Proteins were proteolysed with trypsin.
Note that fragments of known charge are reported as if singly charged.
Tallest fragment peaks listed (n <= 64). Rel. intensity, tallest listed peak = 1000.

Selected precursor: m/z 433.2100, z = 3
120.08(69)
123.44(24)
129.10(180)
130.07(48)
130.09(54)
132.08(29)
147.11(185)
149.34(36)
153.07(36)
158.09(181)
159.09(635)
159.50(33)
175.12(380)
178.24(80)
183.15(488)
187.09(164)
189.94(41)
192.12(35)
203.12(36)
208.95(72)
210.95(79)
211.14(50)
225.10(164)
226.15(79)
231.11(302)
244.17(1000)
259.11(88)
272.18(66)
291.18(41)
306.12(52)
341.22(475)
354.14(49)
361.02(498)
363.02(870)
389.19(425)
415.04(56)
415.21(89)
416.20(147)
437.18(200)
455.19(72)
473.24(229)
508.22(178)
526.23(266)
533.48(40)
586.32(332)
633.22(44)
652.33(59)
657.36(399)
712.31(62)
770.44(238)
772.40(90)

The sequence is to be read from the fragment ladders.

Precursor m/z = 433.2100, charge = 3+, neutral mass = 1296.608 Da.

The y-ion series, read from the C-terminus, with a start of 19.018 (water plus a proton):
y1 147.11: +128.09 = K
y2 244.17: +97.06 = P
y4 473.24: +229.07 = a gap consistent with D + N
y5 586.32: +113.08 = L/I
y6 772.40: +186.08 = W
From the final y ion to the full peptide (MH+): 525.22 = unidentified residues

From a start of one proton (1.007), the b ions read from the N-terminal end:
b2 225.10: +224.09 = a gap consistent with H + S
b3 354.14: +129.04 = E
b4 455.19: +101.05 = T
b5 526.23: +71.04 = A

Together the steps give <224.09>ETAWL<229.07>PK, with each open stretch written as its mass. Any L could be I.

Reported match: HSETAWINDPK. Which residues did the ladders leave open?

224.09: HS, 224.091 by calculation
229.07: ND, 229.070 by calculation
Peptide mass: 1296.610 Da (calculated).

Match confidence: 99%
Annotated peaks: 147.11 = y(1); 244.17 = y(2); 473.24 = y(4); 586.32 = y(5); 772.40 = y(6); 225.10 = b(2); 354.14 = b(3); 455.19 = b(4); 526.23 = b(5); 129.10 = y(1)-H2O; 130.09 = y(1)-NH3; 226.15 = y(2)-H2O; 437.18 = b(4)-H2O; 508.22 = b(5)-H2O; 159.09 = imm. W